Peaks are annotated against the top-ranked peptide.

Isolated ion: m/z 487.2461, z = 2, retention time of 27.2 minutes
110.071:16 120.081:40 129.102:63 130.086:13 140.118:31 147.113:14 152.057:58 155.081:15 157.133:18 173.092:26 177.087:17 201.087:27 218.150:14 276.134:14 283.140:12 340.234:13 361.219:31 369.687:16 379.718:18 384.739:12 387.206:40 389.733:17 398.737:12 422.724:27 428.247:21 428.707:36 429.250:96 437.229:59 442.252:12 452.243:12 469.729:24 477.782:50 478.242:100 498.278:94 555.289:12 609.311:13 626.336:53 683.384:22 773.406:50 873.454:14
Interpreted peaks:
* 361.219 = y3
* 498.278 = y4
* 626.336 = y5
* 773.406 = y6
* 387.206 = y6 2+
* 422.724 = y7 2+
* 201.087 = b2
* 428.707 = b7 2+
* 609.311 = y5-NH3
* 173.092 = a2
* 478.242 = p-H2O 2+
* 276.134 = internal-FQ
* 110.071 = Imm-H
* 120.081 = Imm-F
Proposed peptide: EAFQHRSV (99%)
Modified residues: none | Error: -0.1 ppm | Share of listed intensity explained: 46% | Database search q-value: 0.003 | Source protein: Signal transducer and activator of transcription 6 (STAT6, P42226) | Position in protein: 490-497 | Species: Homo sapiens | Residues whose order the peaks leave open: R6-S7

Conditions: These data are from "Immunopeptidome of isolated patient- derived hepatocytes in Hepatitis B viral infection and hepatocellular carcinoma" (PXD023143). The sample material stems from Homo sapiens. Conditions of this sample: extract: HLA-I bound peptides (immunoprecipitation). These peptides were analyzed without prior protease digestion. Mass spectrometer Orbitrap Fusion Lumos, fragmentation HCD.